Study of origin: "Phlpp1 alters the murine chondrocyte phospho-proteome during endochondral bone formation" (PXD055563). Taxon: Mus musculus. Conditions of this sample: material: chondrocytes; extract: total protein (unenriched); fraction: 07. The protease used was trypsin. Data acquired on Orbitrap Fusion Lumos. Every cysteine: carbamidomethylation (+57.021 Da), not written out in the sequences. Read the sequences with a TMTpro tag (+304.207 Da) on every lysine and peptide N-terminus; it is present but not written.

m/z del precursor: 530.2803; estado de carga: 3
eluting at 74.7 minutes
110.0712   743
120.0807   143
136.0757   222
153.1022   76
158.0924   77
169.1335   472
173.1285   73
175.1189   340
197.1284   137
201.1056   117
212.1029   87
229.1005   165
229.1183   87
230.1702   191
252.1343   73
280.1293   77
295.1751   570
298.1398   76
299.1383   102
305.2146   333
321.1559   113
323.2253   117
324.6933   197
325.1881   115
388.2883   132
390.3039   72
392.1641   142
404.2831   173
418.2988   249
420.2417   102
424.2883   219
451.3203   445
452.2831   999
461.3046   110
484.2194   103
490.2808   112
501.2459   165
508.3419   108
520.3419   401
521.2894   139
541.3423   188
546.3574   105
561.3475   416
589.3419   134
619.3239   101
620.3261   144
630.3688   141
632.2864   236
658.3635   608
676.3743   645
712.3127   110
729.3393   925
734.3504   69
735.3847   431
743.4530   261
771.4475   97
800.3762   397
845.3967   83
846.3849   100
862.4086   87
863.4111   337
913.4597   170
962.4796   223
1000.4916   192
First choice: FHSLAPMYYR
Match confidence: secure
Mods: only the fixed ones
Formula: C69[13C]7H110N16[15N]2O17S
Calculated mass: 1587.8193 Da
Bond coverage: 8 of 9
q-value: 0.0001
Protein: Ras-related protein Rab-31 (Rab31, Q921E2)
Location: 68-77
Peak labels:
imm. H: 110.0712
imm. F: 120.0807
imm. Y: 136.0757
y1-NH3: 158.0924
y1: 175.1189
internal PM-CO: 201.1056
internal PM: 229.1005
b2²⁺: 295.1751
cleaved tag: 305.2146
y2-NH3: 321.1559
internal PMY: 392.1641
a1: 424.2883
b1: 452.2831
y3-NH3: 484.2194
y3: 501.2459
a2: 561.3475
b2: 589.3419
y4: 632.2864
b3-H2O: 658.3635
b3: 676.3743
y5-NH3: 712.3127
y5: 729.3393
b4-H2O: 771.4475
y6: 800.3762
y7: 913.4597
y8: 1000.4916